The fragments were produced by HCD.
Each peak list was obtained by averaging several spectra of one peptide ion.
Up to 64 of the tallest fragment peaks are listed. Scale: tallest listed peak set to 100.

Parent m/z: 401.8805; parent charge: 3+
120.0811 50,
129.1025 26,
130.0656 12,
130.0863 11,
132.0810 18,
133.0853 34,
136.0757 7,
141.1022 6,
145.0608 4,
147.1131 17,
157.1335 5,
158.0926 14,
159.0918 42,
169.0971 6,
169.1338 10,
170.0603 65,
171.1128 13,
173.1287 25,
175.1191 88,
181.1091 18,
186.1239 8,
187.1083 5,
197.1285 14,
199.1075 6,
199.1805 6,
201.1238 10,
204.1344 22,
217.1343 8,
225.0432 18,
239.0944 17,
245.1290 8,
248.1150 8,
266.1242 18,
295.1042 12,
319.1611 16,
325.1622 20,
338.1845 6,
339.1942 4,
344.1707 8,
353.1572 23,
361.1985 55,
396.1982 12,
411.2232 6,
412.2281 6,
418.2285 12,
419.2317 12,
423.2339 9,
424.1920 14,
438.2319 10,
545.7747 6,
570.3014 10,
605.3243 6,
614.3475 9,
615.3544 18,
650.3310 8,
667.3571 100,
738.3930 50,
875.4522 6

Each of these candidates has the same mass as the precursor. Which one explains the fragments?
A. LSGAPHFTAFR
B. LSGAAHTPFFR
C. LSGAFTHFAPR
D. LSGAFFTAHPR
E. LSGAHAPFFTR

Answer: E
For the b and y ions, the match counts are 5 for A, 6 for B, 5 for C, 5 for D and 9 for E.

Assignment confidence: firm
Identified fragments:
175.1191  y1
423.2339  y3
570.3014  y4
667.3571  y5
738.3930  y6
875.4522  y7
438.2319  y7(2+)
545.7747  y10(2+)
201.1238  b2
158.0926  y1-NH3
650.3310  y5-NH3
173.1287  a2
141.1022  AP-CO internal
145.0608  SG internal
169.0971  AP internal
217.1343  PF-CO internal
245.1290  PF internal
266.1242  GAH internal
353.1572  SGAH internal
396.1982  FFT internal
120.0811  immonium F